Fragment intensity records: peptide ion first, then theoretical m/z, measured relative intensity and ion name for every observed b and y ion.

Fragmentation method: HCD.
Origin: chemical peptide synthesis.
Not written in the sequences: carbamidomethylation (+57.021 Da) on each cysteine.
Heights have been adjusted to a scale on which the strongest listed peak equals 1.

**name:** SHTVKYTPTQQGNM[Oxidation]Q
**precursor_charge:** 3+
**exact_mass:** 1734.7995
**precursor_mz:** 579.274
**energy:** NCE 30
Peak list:
147.076 / 1.000 (y1)
225.098 / 0.979 (b2)
721.855 / 0.531 (b13^2)
294.112 / 0.347 (y2)
817.420 / 0.347 (b7)
664.833 / 0.265 (b12^2)
572.293 / 0.245 (b10^2)
636.323 / 0.245 (b11^2)
326.146 / 0.224 (b3)
409.214 / 0.224 (b7^2)
795.372 / 0.204 (b14^2)
716.373 / 0.163 (b6)
425.214 / 0.143 (b4)
508.264 / 0.122 (b9^2)
457.740 / 0.061 (b8^2)
1143.579 / 0.061 (b10)
408.155 / 0.041 (y3)
553.309 / 0.041 (b5)
593.235 / 0.041 (y5)
919.394 / 0.041 (y8)
1015.521 / 0.041 (b9)

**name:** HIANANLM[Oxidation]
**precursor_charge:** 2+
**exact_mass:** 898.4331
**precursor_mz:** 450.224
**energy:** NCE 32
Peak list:
166.053 / 1.000 (y1)
621.310 / 0.480 (b6)
251.150 / 0.440 (b2)
507.267 / 0.310 (b5)
436.230 / 0.270 (b4)
279.137 / 0.250 (y2)
322.187 / 0.100 (b3)
734.394 / 0.090 (b7)
311.159 / 0.010 (b6^2)
367.701 / 0.010 (b7^2)

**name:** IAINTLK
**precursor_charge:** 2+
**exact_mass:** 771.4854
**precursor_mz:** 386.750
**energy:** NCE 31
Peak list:
659.409 / 1.000 (y6)
588.372 / 0.650 (y5)
147.113 / 0.380 (y1)
185.128 / 0.350 (b2)
475.287 / 0.320 (y4)
260.197 / 0.210 (y2)
361.245 / 0.190 (y3)

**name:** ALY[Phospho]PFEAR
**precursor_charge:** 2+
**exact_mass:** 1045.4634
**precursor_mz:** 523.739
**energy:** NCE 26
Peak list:
619.320 / 1.000 (y5)
428.158 / 0.550 (b3)
862.349 / 0.530 (y6)
185.128 / 0.270 (b2)
488.220 / 0.200 (y7^2)
431.678 / 0.140 (y6^2)
246.156 / 0.100 (y2)
522.267 / 0.050 (y4)
310.164 / 0.040 (y5^2)
375.199 / 0.030 (y3)
175.119 / 0.020 (y1)
801.322 / 0.020 (b6)

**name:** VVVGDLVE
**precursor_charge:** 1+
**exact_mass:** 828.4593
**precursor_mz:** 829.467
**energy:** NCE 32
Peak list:
199.144 / 1.000 (b2)
583.345 / 0.580 (b6)
470.261 / 0.570 (b5)
247.129 / 0.230 (y2)
298.213 / 0.190 (b3)
631.330 / 0.070 (y6)
355.234 / 0.060 (b4)
682.413 / 0.060 (b7)
148.060 / 0.030 (y1)
360.213 / 0.030 (y3)
532.261 / 0.010 (y5)

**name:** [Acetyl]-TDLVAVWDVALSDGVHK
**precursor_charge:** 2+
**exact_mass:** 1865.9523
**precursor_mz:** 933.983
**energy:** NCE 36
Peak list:
372.177 / 1.000 (b3)
471.245 / 0.900 (b4)
542.282 / 0.480 (b5)
440.262 / 0.300 (y4)
1226.616 / 0.260 (y11)
642.321 / 0.230 (y6)
555.289 / 0.200 (y5)
284.172 / 0.160 (y2)
826.442 / 0.160 (y8)
1040.537 / 0.140 (y10)
1396.722 / 0.140 (y13)
755.405 / 0.130 (y7)
925.510 / 0.130 (y9)
641.350 / 0.090 (b6)
1325.685 / 0.090 (y12)
827.430 / 0.070 (b7)
1041.525 / 0.050 (b9)
147.113 / 0.040 (y1)
259.092 / 0.040 (b2)
383.240 / 0.030 (y3)
1495.790 / 0.020 (y14)

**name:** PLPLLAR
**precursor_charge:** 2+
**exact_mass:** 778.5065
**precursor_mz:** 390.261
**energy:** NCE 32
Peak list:
569.377 / 1.000 (y5)
175.119 / 0.330 (y1)
211.144 / 0.270 (b2)
285.192 / 0.180 (y5^2)
359.240 / 0.170 (y3)
472.324 / 0.160 (y4)
682.461 / 0.050 (y6)
246.156 / 0.030 (y2)

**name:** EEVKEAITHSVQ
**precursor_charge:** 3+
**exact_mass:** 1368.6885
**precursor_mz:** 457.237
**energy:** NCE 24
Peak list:
147.076 / 1.000 (y1)
571.283 / 0.310 (y5)
562.783 / 0.180 (b10^2)
612.317 / 0.180 (b11^2)
556.309 / 0.150 (y10^2)
259.092 / 0.090 (b2)
506.775 / 0.090 (y9^2)
342.687 / 0.070 (y6^2)
684.367 / 0.070 (y6)
519.267 / 0.060 (b9^2)
470.236 / 0.040 (y4)
620.830 / 0.040 (y11^2)
686.336 / 0.040 (b6)
246.145 / 0.030 (y2)
333.177 / 0.030 (y3)
286.145 / 0.020 (y5^2)
755.405 / 0.020 (y7)
343.671 / 0.010 (b6^2)
358.161 / 0.010 (b3)
378.206 / 0.010 (y7^2)
400.213 / 0.010 (b7^2)
884.447 / 0.010 (y8)

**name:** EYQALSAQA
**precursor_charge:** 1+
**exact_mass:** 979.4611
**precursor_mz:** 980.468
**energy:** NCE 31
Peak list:
492.209 / 1.000 (b4)
421.172 / 0.855 (b3)
218.114 / 0.274 (y2)
605.293 / 0.258 (b5)
293.113 / 0.129 (b2)
692.325 / 0.113 (b6)
289.151 / 0.065 (y3)
376.183 / 0.048 (y4)
763.362 / 0.032 (b7)

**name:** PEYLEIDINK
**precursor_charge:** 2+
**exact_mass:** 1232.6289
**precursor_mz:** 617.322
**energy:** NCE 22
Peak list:
1007.541 / 1.000 (y8)
227.103 / 0.750 (b2)
731.393 / 0.375 (y6)
844.477 / 0.375 (y7)
390.166 / 0.250 (b3)
602.351 / 0.250 (y5)
860.404 / 0.250 (b7)
1136.583 / 0.250 (y9)
489.267 / 0.125 (y4)
503.250 / 0.125 (b4)
632.293 / 0.125 (b5)

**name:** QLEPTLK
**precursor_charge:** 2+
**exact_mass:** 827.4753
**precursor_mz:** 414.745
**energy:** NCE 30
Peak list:
458.297 / 1.000 (y4)
147.113 / 0.440 (y1)
260.197 / 0.300 (y2)
361.245 / 0.190 (y3)
587.340 / 0.190 (y5)
229.652 / 0.060 (y4^2)
700.424 / 0.060 (y6)
242.150 / 0.040 (b2)
682.377 / 0.020 (b6)